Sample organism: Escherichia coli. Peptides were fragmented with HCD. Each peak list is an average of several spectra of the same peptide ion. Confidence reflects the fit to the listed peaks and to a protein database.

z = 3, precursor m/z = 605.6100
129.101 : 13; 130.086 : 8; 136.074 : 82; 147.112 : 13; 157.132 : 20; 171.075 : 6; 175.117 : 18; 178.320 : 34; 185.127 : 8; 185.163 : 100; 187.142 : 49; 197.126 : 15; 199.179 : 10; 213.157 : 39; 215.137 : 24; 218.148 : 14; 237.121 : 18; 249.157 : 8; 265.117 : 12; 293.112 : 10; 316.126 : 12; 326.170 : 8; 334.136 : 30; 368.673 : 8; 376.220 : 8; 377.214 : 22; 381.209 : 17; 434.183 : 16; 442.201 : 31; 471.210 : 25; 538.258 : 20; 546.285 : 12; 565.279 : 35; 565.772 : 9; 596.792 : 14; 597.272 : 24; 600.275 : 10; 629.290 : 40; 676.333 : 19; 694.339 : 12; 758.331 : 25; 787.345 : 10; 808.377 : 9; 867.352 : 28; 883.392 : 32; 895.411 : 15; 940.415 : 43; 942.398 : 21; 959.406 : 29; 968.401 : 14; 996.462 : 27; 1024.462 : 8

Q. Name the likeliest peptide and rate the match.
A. VIYSTYESNETM[Oxidation]YAK, probability 99%

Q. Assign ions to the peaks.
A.
129.101 → y1-H2O
130.086 → y1-NH3
136.074 → imm. Y
147.112 → y1
185.163 → a2
213.157 → b2
218.148 → y2
376.220 → b3
381.209 → y3
546.285 → b5-H2O
629.290 → y5
694.339 → y6-CH4SO
758.331 → y6
808.377 → y7-CH4SO
895.411 → y8-CH4SO
959.406 → y8
1024.462 → y9-CH4SO

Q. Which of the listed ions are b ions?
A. b2 and b3.

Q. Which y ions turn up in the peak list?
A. y1, y2, y3, y5, y6 and y8.

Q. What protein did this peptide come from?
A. Spermidine/putrescine-binding periplasmic protein (potD, P0AFK9), residues 54 to 68.

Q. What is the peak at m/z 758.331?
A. The ion at m/z 758.331 is y6, corresponding to the last 6 residues (ETMYAK), charge 1+.